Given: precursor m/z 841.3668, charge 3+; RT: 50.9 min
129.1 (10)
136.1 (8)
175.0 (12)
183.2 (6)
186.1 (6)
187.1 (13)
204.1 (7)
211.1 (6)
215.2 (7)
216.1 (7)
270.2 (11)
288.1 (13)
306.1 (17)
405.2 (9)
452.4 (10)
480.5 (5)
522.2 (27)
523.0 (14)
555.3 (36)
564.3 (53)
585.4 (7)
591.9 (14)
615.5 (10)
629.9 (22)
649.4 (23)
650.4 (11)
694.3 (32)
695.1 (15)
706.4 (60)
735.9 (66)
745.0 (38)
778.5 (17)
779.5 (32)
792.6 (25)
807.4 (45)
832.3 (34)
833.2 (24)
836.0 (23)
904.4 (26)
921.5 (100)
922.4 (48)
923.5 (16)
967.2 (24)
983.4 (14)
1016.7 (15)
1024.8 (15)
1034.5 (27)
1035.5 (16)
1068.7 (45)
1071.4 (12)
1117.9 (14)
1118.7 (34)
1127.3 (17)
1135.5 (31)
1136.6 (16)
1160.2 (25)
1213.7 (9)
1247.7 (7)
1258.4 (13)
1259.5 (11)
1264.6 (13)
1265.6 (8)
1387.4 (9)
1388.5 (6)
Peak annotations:
175.0	y1
306.1	y2
405.2	y3
649.4	y5
706.4	y6
807.4	y7
921.5	y8
1034.5	y9
1135.5	y10
1264.6	y11
183.2	b3++
1258.4	b12
629.9	b12++
1387.4	b13
694.3	b13++
745.0	b14++
288.1	y2-H2O
904.4	y8-NH3
1247.7	y11-NH3
211.1	b2-NH3
735.9	b14-H2O++
136.1	Imm-Y
650.4	y5 13C
922.4	y8 13C
1035.5	y9 13C
1136.6	y10 13C
1259.5	b12 13C
1265.6	y11 13C
1388.5	b13 13C
Rank 1: VQHCHYCGGS(-18.01)GM(+15.99)ETINTGPFVMR
Chance of being right: 0.50
Also possible: VQH(+15.99)CHYCGGS(-18.01)GMETINTGPFVMR (prob. 0.10); none of these (prob. 0.40)
The peaks do not settle the modification site.
Observed mass: 2521.079 Da

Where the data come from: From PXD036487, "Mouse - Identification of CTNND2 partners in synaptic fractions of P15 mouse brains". The sample is from Mus musculus. Sample conditions: strain: Swiss; material: brain synaptic membrane fraction; time: postnatal day 15. Proteins were proteolysed with trypsin. The fragmentation method was HCD, and the measurements were made on Orbitrap Fusion. Fragment m/z values are accurate only to about 0.5.